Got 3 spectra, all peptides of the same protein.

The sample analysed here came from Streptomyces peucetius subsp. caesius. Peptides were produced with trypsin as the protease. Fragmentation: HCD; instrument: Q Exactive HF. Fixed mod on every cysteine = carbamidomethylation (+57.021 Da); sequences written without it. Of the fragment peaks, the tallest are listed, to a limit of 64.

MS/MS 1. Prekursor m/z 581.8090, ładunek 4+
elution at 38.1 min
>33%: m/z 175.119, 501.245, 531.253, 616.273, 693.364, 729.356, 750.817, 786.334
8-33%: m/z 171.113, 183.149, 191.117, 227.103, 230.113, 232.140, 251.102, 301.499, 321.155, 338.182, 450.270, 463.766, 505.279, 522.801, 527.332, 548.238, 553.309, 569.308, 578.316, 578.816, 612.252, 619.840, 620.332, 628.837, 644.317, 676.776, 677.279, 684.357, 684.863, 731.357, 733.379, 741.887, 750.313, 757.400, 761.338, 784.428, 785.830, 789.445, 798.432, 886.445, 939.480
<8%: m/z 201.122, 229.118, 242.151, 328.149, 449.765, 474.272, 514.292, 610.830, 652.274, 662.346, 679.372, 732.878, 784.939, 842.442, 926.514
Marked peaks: 175.12 = y1 +R | 338.18 = y2 +Y | 501.25 = y3 +Y | 616.27 = y4 +D | 729.36 = y5 +I | 842.44 = y6 +I | 939.48 = y7 +P | 527.33 = b4 | 926.51 = b7 +VYH | 463.77 = b7^2+ | 514.29 = b8^2+ +T | 578.32 = b9^2+ +Q | 628.84 = b10^2+ +T | 693.36 = b11^2+ +E | 741.89 = b12^2+ +P | 798.43 = b13^2+ +I | 321.16 = y2-NH3 | 505.28 = b8-H2O^2+ | 569.31 = b9-H2O^2+ | 619.84 = b10-H2O^2+ | 620.33 = b10-NH3^2+ | 684.36 = b11-H2O^2+ | 732.88 = b12-H2O^2+ | 733.38 = b12-NH3^2+ | 201.12 = int(EV-CO) | 227.10 = int(EP) | 229.12 = int(EV) | 230.11 = int(TQ) | 328.15 = int(TEP) | 578.82 = b9^2+ isotope | 684.86 = b11-H2O^2+ isotope
Top hit: KRLEVYHTQTEPIIDYYR
Assignment confidence: very strong
Probably co-isolated: VRDCLLEVTEPSDGR, 3+, precursor 582.62. Ions: 232.14 = y2 | 531.25 = y5 | 644.32 = b5 | 757.40 = b6 | 761.34 = y7 | 886.45 = b7

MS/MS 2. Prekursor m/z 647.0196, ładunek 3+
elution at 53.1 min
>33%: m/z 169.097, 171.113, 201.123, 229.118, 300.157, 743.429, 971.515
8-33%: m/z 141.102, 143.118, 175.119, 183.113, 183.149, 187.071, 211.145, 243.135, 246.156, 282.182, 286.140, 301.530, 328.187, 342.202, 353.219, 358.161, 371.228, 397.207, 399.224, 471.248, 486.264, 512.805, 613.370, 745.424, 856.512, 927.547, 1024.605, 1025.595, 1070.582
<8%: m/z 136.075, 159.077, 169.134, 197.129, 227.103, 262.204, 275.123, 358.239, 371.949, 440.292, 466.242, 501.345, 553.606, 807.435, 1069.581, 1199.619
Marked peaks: 175.12 = y1 +R | 501.35 = y4 +VVK | 745.42 = y6 +DE | 971.52 = y8 +PE | 486.26 = y8^2+ | 1070.58 = y9 +V | 1199.62 = y10 +E | 229.12 = b2 +LD | 300.16 = b3 +A | 399.22 = b4 +V | 613.37 = y5-NH3 | 201.12 = a2 | 371.23 = a4 | 159.08 = int(DA-CO) | 169.13 = int(VP-CO) | 187.07 = int(DA) | 197.13 = int(VP) | 227.10 = int(PE) | 243.14 = int(LE) | 286.14 = int(DAV) | 328.19 = int(VLD) | 342.20 = int(LDL) | 358.16 = int(DLE) | 471.25 = int(LDLE)
Top hit: LDAVLDLEVPEDEVVKR
Assignment confidence: very strong
Probably co-isolated: AVVPALPLADTVK, 2+, precursor 647.39. Ions: 171.11 = b2 | 743.43 = y7 | 856.51 = y8 | 927.55 = y9 | 1024.61 = y10

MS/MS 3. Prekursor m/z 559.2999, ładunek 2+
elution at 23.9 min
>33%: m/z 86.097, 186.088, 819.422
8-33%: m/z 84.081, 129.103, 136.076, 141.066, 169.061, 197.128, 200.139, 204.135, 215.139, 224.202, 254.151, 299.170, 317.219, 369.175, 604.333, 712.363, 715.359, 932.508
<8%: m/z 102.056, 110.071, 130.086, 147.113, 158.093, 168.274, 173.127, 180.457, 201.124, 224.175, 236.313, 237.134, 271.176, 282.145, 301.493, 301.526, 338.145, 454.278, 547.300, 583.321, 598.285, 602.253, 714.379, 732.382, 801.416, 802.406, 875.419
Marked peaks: 147.11 = y1 +K | 204.14 = y2 +G | 317.22 = y3 +L | 604.33 = y6 +GTE | 732.38 = y7 +Q | 819.42 = y8 +S | 932.51 = y9 +I | 186.09 = b2 +AN | 299.17 = b3 +I | 129.10 = y1-H2O | 130.09 = y1-NH3 | 714.38 = y7-H2O | 715.36 = y7-NH3 | 801.42 = y8-H2O | 802.41 = y8-NH3 | 169.06 = b2-NH3 | 282.15 = b3-NH3 | 369.18 = b4-NH3 | 158.09 = a2 | 271.18 = a3 | 173.13 = int(IS-CO) | 201.12 = int(IS) | 84.08 = imm. K-NH3 | 86.10 = imm. L/I | 102.06 = imm. E
Top hit: ANISQGTELGK
Assignment confidence: very strong

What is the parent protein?
Adenylate kinase (adk, A0ABY6IA72).

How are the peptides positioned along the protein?
ANISQGTELGK (37-47), LDAVLDLEVPEDEVVKR (107-123), KRLEVYHTQTEPIIDYYR (171-188).

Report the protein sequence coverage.
21% coverage, from 46 of 221 residues.